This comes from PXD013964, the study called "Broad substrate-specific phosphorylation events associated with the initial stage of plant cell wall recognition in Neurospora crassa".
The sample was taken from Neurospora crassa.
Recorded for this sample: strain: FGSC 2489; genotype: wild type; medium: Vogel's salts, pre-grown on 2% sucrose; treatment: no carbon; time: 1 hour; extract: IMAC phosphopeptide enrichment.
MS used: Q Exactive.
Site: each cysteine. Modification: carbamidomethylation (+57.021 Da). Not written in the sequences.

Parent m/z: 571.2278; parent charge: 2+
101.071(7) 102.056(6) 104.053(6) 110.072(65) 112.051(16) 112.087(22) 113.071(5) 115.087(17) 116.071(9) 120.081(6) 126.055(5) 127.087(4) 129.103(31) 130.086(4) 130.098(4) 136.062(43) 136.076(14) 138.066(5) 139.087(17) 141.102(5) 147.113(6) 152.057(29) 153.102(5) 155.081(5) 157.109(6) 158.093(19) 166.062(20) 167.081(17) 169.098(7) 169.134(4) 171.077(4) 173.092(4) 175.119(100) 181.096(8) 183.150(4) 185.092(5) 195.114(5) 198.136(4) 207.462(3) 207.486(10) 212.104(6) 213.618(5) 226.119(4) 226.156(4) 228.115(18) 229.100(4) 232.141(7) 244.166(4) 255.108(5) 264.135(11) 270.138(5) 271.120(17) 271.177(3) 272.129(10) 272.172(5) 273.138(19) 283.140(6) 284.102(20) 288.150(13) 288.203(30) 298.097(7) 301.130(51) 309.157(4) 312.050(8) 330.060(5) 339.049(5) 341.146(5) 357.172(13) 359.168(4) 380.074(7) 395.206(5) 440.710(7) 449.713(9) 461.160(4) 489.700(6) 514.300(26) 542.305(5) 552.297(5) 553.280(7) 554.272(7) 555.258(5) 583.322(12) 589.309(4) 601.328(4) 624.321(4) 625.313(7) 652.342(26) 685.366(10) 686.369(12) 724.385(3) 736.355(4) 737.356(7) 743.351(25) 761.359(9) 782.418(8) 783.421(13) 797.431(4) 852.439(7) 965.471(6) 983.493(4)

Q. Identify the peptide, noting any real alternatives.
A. YHCS[+79.9663]PELR - 99%

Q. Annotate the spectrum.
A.
y1	175.119
y2	288.203
y4	514.300
y5^2	341.146
y7^2	489.700
b2	301.130
b3	461.160
y1-H2O	157.109
y1-NH3	158.093
y2-NH3	271.177
y5-H3PO4	583.322
y6-H3PO4	743.351
y7-H3PO4^2	440.710
a2	273.138
imm(E)	102.056
imm(H)	110.072
imm(R-NH3)	112.087
imm(Y)	136.076

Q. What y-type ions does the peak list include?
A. y1, y2, y4, y5 and y7.

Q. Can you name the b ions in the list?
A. b2 and b3.

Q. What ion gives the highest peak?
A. Ion y1 is the peak at m/z 175.119: the last residue (R), charge 1+.